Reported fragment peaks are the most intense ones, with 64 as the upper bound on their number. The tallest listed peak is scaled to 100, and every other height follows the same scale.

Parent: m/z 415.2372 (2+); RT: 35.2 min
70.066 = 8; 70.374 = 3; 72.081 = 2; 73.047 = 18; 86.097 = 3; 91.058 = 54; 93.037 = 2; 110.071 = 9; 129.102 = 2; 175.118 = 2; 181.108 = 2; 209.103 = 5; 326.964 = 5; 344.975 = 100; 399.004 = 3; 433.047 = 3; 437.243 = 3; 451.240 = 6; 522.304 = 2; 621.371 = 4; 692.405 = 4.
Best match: HAVYLAR
Match confidence: 90%
Other candidates: none in contention
Modified residues: none; Formula: C38H60N12O9; Precursor mass error: -0.9 ppm; Matched intensity: 14%; Order taken from the database: Y4-A6
Identified fragments:
| m/z | ion |
|---|---|
| 110.071 | H immonium |
| 209.103 | b(2) |
| 692.405 | y(6) |
| 621.371 | y(5) |
| 86.097 | L/I immonium |
| 175.118 | y(1) |
| 72.081 | V immonium |
| 181.108 | a(2) |
| 522.304 | y(4) |

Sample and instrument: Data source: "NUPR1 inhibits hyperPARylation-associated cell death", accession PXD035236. Sample origin: Homo sapiens. Recorded for this sample: strain: MiaPaCa-2; material: cell lysate immunoprecipitate; treatment: glucose starvation; time: 24 h; extract: anti-GFP immunoprecipitation (GFP-Trap). Cleaved with trypsin. Spectra from Q Exactive Plus, fragmentation method HCD.